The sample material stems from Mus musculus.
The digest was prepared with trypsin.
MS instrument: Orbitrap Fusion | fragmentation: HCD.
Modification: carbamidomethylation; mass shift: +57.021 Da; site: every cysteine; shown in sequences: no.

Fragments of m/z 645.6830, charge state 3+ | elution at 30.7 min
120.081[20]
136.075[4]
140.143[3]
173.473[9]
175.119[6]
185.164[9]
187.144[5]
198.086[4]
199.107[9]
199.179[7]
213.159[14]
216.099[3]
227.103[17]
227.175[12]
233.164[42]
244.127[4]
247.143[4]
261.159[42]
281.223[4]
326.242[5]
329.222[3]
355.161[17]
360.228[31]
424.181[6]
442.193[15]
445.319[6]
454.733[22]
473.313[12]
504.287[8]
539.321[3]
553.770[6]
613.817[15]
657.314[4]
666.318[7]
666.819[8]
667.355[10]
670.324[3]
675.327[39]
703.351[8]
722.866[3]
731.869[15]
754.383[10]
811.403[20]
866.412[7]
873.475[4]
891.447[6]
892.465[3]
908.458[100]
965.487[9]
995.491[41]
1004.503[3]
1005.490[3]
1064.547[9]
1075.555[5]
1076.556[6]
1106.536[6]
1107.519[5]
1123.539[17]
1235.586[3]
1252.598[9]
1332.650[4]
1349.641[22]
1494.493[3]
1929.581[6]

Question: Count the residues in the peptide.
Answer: Length: 16 residues.

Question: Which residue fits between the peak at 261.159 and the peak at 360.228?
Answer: The interval measures 99.069 and matches valine (V), residue mass 99.068.

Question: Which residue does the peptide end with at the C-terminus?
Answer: R, that is, arginine.

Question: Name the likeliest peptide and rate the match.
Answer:
1) LFVLLPEQSPGSYSK(+114.04)R	very high

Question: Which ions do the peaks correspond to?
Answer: 175.119 is y(1), 504.287 is y(3), 667.355 is y(4), 754.383 is y(5), 811.403 is y(6), 908.458 is y(7), 454.733 is y(7)²⁺, 995.491 is y(8), 1123.539 is y(9), 1252.598 is y(10), 1349.641 is y(11), 675.327 is y(11)²⁺, 731.869 is y(12)²⁺, 261.159 is b(2), 360.228 is b(3), 473.313 is b(4), 1106.536 is y(9)-NH3, 553.770 is y(9)-NH3²⁺, 666.318 is y(11)-H2O²⁺, 666.819 is y(11)-NH3²⁺, 722.866 is y(12)-H2O²⁺, 233.164 is a(2), 445.319 is a(4), 185.164 is internal-VL-CO, 198.086 is internal-QS-H2O, 199.107 is internal-PE-CO, 199.179 is internal-LL-CO, 213.159 is internal-VL, 216.099 is internal-QS, 227.103 is internal-PE, 227.175 is internal-LL, 247.143 is internal-FV, 326.242 is internal-VLL, 355.161 is internal-PEQ, 442.193 is internal-PEQS, 120.081 is F immonium, 136.075 is Y immonium